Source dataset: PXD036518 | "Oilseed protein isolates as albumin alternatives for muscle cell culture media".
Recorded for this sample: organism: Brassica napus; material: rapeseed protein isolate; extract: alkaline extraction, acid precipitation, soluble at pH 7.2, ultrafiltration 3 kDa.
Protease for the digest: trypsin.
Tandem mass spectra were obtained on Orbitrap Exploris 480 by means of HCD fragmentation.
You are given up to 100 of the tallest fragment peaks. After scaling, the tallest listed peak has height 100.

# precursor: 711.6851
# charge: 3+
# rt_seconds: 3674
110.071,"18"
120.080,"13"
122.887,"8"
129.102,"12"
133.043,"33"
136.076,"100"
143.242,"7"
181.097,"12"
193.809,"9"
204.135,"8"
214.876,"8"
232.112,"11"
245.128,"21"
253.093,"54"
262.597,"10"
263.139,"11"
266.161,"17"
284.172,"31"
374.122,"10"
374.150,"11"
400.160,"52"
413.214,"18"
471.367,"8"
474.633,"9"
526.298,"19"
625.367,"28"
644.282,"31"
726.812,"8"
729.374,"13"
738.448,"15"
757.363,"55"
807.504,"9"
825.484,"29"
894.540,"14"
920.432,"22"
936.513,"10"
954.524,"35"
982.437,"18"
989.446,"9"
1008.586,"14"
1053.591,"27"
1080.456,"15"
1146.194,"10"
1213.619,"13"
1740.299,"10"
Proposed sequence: DHFPFIYC(+57.02)VESLVIEHK
Probability correct: 99%
Calculated monoisotopic mass: 2132.0401 Da | Matched intensity: 76% | Bonds covered: 13 of 16 | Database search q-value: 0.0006 | Observed mass: 2132.033 Da
Ion assignments: 284.172 = y2 +HK, 413.214 = y3 +E, 526.298 = y4 +I, 625.367 = y5 +V, 738.448 = y6 +L, 825.484 = y7 +S, 954.524 = y8 +E, 1053.591 = y9 +V, 1213.619 = y10 +C(+57.02), 253.093 = b2 +DH, 400.160 = b3 +F, 644.282 = b5 +PF, 757.363 = b6 +I, 920.432 = b7 +Y, 1080.456 = b8 +C(+57.02), 129.102 = y1-H2O, 266.161 = y2-H2O, 936.513 = y8-H2O, 729.374 = a6, 245.128 = FP internal, 110.071 = H immonium, 120.080 = F immonium, 133.043 = C(cam) immonium, 136.076 = Y immonium